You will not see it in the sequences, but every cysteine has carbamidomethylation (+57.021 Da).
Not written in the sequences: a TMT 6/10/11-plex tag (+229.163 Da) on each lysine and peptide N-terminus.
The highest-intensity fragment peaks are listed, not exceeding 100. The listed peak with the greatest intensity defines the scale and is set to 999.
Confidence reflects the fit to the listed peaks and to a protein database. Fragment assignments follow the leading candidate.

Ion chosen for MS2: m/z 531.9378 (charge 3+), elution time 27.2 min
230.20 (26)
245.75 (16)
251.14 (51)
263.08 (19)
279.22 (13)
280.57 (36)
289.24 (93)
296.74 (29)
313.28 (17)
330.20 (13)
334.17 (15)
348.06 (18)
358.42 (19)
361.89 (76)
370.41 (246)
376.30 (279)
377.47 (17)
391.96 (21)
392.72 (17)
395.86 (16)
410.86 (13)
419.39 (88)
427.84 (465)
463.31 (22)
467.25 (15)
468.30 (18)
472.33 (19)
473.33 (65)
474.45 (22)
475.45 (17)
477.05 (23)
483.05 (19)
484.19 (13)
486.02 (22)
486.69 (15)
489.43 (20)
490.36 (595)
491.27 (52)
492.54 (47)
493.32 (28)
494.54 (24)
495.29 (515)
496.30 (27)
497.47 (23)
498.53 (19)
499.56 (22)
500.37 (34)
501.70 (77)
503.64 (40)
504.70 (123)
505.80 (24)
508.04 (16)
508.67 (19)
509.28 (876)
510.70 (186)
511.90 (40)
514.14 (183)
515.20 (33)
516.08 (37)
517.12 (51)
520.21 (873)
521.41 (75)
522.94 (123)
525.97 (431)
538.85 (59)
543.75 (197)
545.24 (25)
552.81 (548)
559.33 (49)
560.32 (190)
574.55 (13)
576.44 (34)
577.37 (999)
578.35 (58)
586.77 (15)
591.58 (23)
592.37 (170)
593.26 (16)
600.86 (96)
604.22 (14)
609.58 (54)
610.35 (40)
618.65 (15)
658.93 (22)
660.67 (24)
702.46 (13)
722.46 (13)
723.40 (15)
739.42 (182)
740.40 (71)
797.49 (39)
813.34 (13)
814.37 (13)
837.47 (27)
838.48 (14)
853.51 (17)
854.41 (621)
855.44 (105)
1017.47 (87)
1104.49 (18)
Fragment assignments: 376.30 is y1, 490.36 is y2, 577.37 is y3, 289.24 is y3^2+, 501.70 is y6^2+, 592.37 is b3, 739.42 is b4, 370.41 is b4^2+, 854.41 is b5, 427.84 is b5^2+, 1017.47 is b6, 509.28 is b6^2+, 552.81 is b7^2+, 473.33 is y2-17, 559.33 is y3-18, 560.32 is y3-17, 543.75 is b7-18^2+, 600.86 is b8-18^2+, 419.39 is y5-18^2+ or b5-17^2+, 525.97 is precursor-18^3+, 377.47 is y1 isotope, 474.45 is y2-17 isotope, 491.27 is y2 isotope, 578.35 is y3 isotope, 593.26 is b3 isotope
Candidates:
  QYAM(ox)DYSNK - near certain
Modified residues: oxidation on M4
Formula: C64[13C]8H110N14[15N]2O22S
Calculated monoisotopic mass: 1592.7910 Da
Intensity explained: 63%
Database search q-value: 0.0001
Source protein: Interferon-induced protein with tetratricopeptide repeats 3 (IFIT3, O14879)
Residues: 312-320
Observed mass: 1592.792 Da
Residues whose order the peaks leave open: Q1-A3

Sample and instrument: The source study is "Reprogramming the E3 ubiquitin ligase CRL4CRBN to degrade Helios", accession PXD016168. The sample originates from Homo sapiens. Conditions of this sample: run type: fraction series; strain: Jurkat; material: cells; health: T-cell acute lymphoblastic leukemia cell line; time: 4 hours; tmt channels: vehicle (DMSO) x3, ALV1 1 µM, ALV2 1 µM; fraction: 10. The digestion used trypsin. Precursors were fragmented using CID; instrument: Orbitrap Fusion Lumos. Fragment masses are of low resolution, good to about 0.5 m/z.